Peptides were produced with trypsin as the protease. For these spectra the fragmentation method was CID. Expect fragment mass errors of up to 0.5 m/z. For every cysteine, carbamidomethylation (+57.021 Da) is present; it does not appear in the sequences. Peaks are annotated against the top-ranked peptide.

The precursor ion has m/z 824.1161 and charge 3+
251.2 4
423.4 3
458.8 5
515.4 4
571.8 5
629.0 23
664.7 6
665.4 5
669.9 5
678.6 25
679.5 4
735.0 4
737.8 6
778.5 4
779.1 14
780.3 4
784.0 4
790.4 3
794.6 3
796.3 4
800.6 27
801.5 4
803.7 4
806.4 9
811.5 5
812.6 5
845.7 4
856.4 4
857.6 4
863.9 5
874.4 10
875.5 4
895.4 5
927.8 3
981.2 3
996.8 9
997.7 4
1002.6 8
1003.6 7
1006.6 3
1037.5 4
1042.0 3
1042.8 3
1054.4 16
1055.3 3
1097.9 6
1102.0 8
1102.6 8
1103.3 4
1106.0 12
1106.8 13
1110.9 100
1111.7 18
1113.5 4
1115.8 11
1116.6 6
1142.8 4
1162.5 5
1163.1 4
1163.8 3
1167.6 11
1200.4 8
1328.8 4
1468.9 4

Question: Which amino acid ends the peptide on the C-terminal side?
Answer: K (lysine).

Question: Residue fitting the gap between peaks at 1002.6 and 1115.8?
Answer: A difference of 113.2 is observed; it matches leucine or isoleucine (L/I), residue mass 113.1.

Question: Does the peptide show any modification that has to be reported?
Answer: No, none to report.

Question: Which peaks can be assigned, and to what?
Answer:
| m/z | ion |
|---|---|
| 251.2 | b2 |
| 423.4 | b7 2+ |
| 458.8 | b8 2+ |
| 515.4 | b9 2+ |
| 571.8 | b10 2+ |
| 629.0 | b11 2+ |
| 678.6 | b12 2+ |
| 856.4 | y7-H2O |
| 874.4 | y7 |
| 875.5 | y7 M+1 |
| 996.8 | y17 2+ |
| 1002.6 | y8 |
| 1054.4 | y18 2+ |
| 1106.0 | b19 2+ |
| 1110.9 | y19 2+ |
| 1115.8 | y9 |
| 1116.6 | y9 M+1 |
| 1142.8 | b10 |
| 1167.6 | y20 2+ |
| 1328.8 | y11 |
| 1468.9 | b13 |

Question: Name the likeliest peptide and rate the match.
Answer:
1) HILDNHDALLNVIKEELNEIK: 99%

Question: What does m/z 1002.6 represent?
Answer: The ion y8 gives the peak at m/z 1002.6; it corresponds to the last 8 residues (KEELNEIK), charge 1+.

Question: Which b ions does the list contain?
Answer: b2, b7, b8, b9, b10, b11, b12, b13 and b19.

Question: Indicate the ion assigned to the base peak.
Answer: The m/z 1110.9 peak is y19 2+, meaning the last 19 residues (LDNHDALLNVIKEELNEIK), charge 2+.

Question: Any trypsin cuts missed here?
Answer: 1 left uncut: after K14.